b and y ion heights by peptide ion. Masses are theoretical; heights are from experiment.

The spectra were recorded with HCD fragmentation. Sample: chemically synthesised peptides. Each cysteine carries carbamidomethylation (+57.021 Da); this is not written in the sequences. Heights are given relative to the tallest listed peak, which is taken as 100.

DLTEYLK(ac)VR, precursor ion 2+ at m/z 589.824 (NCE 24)
175.119 15 y1+
229.118 49 b2+
274.187 20 y2+
330.166 28 b3+
360.724 5 y5++
425.245 1 y6++
444.293 43 y3+
459.209 13 b4+
475.769 49 y7++
532.311 2 y8++
557.377 58 y4+
622.272 11 b5+
720.440 100 y5+
735.356 6 b6+
849.483 61 y6+
905.461 5 b7+
950.531 75 y7+
1004.530 2 b8+

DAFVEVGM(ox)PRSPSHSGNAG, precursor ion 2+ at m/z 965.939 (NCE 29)
187.071 11 b2+
261.119 3 y3+
334.140 100 b3+
433.208 36 b4+
533.755 3 y11++
542.232 15 y6+
562.251 39 b5+
629.264 3 y7+
635.783 6 y13++
661.319 9 b6+
685.318 14 y14++
718.341 16 b7+
726.317 14 y8+
749.839 19 y15++
763.856 12 b14++
799.373 17 y16++
807.372 13 b15++
813.349 6 y9+
835.883 8 b16++
865.376 7 b8+
872.907 13 y17++
892.905 27 b17++
908.426 9 y18++
928.423 21 b18++
969.450 3 y10+
1066.502 49 y11+
1118.530 3 b10+
1205.562 4 b11+
1213.538 6 y12+
1270.559 27 y13+
1369.628 9 y14+
1389.647 4 b13+
1498.670 6 y15+

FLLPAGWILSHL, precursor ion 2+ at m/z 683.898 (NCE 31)
261.160 100 b2+
269.161 9 y2+
356.193 12 y3+
374.244 10 b3+
469.277 11 y4+
497.279 55 y9++
553.821 15 y10++
582.361 7 y5+
768.440 2 y6+
825.462 15 y7+
896.499 13 y8+
993.552 74 y9+
1106.636 11 y10+

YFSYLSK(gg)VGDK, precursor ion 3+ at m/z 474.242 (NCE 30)
147.113 22 y1+
262.140 18 y2+
311.139 32 b2+
319.161 61 y3+
330.687 6 y5++
374.203 7 y6++
398.171 22 b3+
418.230 76 y4+
430.745 16 y7++
512.277 10 y8++
555.793 10 y9++
561.234 3 b4+
660.367 30 y5+
674.318 4 b5+
747.400 100 y6+
860.484 54 y7+
1023.547 13 y8+
1110.579 6 y9+

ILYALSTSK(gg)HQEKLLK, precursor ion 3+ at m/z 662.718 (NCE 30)
147.113 6 y1+
227.175 23 b2+
260.197 5 y2+
373.281 4 y3+
390.239 5 b3+
461.276 2 b4+
501.376 3 y4+
612.857 3 y9++
706.896 23 y11++
758.477 3 y6+
763.438 29 y12++
798.957 38 y13++
807.436 9 b13++
880.489 100 y14++
895.536 5 y7+
937.031 19 y15++
1224.706 3 y9+
1412.786 2 y11+

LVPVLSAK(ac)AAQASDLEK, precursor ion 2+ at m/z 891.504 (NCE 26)
147.113 3 y1+
213.160 4 b2+
276.155 2 y2+
310.213 14 b3+
389.239 2 y3+
409.281 2 b4+
504.266 3 y4+
522.365 4 b5+
591.298 5 y5+
609.397 1 b6+
662.336 6 y6+
687.367 5 y13++
785.428 100 y15++
790.394 5 y7+
834.962 2 y16++
850.540 2 b8+
861.431 14 y8+
921.577 2 b9+
932.468 18 y9+
992.614 1 b10+
1102.574 13 y10+
1173.611 11 y11+
1260.643 27 y12+
1373.727 13 y13+
1472.796 1 y14+
1569.848 7 y15+

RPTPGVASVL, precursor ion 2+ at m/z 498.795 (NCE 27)
132.102 28 y1+
231.170 23 y2+
254.161 7 b2+
304.679 14 b6++
318.202 3 y3+
340.198 16 b7++
355.209 6 b3+
383.714 27 b8++
433.248 2 b9++
509.283 9 b5+
608.352 35 b6+
642.382 3 y7+
679.389 37 b7+
766.421 100 b8+
865.489 55 b9+

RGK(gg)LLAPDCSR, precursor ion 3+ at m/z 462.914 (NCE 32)
175.119 4 y1+
262.151 2 y2+
285.180 2 b4++
317.634 43 y5++
341.722 3 b5++
353.153 3 y6++
377.240 2 b6++
422.182 27 y3+
456.268 5 b3+
537.209 28 y4+
569.352 15 b4+
634.261 100 y5+
682.436 12 b5+
705.298 25 y6+
753.473 15 b6+
818.383 4 y7+

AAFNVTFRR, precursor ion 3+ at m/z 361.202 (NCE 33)
143.081 26 b2+
175.119 72 y1+
239.648 2 y3++
290.172 9 y4++
331.220 2 y2+
339.706 15 y5++
396.727 54 y6++
470.262 100 y7++
478.288 6 y3+
505.780 45 y8++
579.336 22 y4+
678.405 7 y5+
792.448 8 y6+

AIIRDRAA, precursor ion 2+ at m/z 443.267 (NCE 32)
161.092 3 y2+
185.128 17 b2+
294.664 1 y5++
317.193 17 y3+
351.206 6 y6++
363.224 17 b6++
398.743 3 b7++
407.748 100 y7++
432.220 10 y4+
454.314 3 b4+
569.341 15 b5+
701.405 1 y6+

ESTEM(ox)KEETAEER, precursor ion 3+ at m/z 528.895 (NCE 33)
175.119 26 y1+
217.082 10 b2+
252.624 9 y4++
303.148 10 y5++
304.162 58 y2+
318.130 3 b3+
433.204 72 y3+
496.238 26 y8++
504.241 100 y4+
569.756 48 y9++
605.289 99 y5+
634.277 18 y10++
684.801 32 y11++
722.303 2 b6+
728.317 19 y12++
734.332 44 y6+
851.345 1 b7+
863.374 30 y7+
991.469 9 y8+
1138.505 2 y9+

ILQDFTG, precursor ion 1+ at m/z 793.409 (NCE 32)
177.087 38 y2+
227.175 100 b2+
324.155 15 y3+
355.234 47 b3+
470.261 69 b4+
567.241 20 y5+
617.329 11 b5+
680.325 4 y6+
718.377 3 b6+